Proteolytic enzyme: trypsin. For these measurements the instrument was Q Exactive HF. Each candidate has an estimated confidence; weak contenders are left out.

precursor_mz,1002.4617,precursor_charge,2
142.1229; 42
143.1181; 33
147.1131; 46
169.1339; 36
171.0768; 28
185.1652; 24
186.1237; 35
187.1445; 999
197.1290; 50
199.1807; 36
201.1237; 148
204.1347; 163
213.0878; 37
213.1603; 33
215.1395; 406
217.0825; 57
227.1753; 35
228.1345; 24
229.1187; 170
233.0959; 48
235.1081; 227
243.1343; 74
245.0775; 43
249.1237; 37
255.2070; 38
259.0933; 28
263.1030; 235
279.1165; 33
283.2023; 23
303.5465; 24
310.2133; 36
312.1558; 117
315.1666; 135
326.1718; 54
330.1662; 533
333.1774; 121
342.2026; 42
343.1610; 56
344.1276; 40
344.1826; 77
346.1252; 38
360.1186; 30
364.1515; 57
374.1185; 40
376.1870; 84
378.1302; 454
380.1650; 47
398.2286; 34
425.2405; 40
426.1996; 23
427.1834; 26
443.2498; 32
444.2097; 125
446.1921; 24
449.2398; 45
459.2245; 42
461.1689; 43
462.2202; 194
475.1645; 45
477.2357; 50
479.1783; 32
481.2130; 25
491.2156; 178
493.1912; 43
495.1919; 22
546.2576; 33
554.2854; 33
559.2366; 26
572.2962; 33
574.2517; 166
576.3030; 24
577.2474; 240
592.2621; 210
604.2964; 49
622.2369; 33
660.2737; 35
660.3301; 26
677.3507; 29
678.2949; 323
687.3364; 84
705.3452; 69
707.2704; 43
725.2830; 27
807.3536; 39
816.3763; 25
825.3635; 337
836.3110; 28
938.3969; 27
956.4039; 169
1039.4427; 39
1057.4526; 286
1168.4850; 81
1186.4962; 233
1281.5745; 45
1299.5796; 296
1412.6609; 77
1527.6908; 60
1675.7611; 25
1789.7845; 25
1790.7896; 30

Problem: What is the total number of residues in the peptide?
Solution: 17 residues.

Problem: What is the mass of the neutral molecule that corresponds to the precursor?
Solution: The neutral mass is 2002.909 Da, from (m/z − 1.00728) × 2.

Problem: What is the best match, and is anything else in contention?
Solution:
- TLDFDILETMFTDEEGK (firm, 99%)

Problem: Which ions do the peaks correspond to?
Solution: 147.1131 [y1], 186.1237 [y2-H2O], 187.1445 [a2], 197.1290 [b2-H2O], 199.1807 [internal-IL-CO], 201.1237 [internal-LD-CO], 204.1347 [y2], 215.1395 [b2], 217.0825 [internal-TD], 227.1753 [internal-IL], 229.1187 [internal-LD], 233.0959 [internal-TM], 235.1081 [internal-DF-CO], 243.1343 [internal-LE], 245.0775 [internal-DE], 249.1237 [internal-FT], 259.0933 [internal-EE], 263.1030 [internal-DF], 279.1165 [internal-MF], 312.1558 [b3-H2O], 315.1666 [y3-H2O], 326.1718 [internal-LET-H2O], 330.1662 [b3], 333.1774 [y3], 342.2026 [internal-DIL], 344.1826 [internal-LET], 346.1252 [internal-TDE], 364.1515 [internal-FTD], 374.1185 [internal-DEE], 376.1870 [internal-LDF], 378.1302 [internal-DFD], 380.1650 [internal-TMF], 444.2097 [y4-H2O], 449.2398 [a4], 459.2245 [b4-H2O], 462.2202 [y4], 475.1645 [internal-TDEE], 477.2357 [b4], 481.2130 [internal-TMFT], 491.2156 [internal-LDFD], 493.1912 [internal-FTDE], 495.1919 [internal-MFTD], 559.2366 [y5-H2O], 574.2517 [b5-H2O], 577.2474 [y5], 592.2621 [b5], 677.3507 [a6], 678.2949 [y6], 687.3364 [b6-H2O], 705.3452 [b6], 807.3536 [y7-H2O], 825.3635 [y7], 938.3969 [y8-H2O], 956.4039 [y8], 1039.4427 [y9-H2O], 1057.4526 [y9], 1168.4850 [y10-H2O], 1186.4962 [y10], 1281.5745 [y11-H2O], 1299.5796 [y11], 1412.6609 [y12], 1527.6908 [y13], 1789.7845 [y15], 1790.7896 [y15 iso1]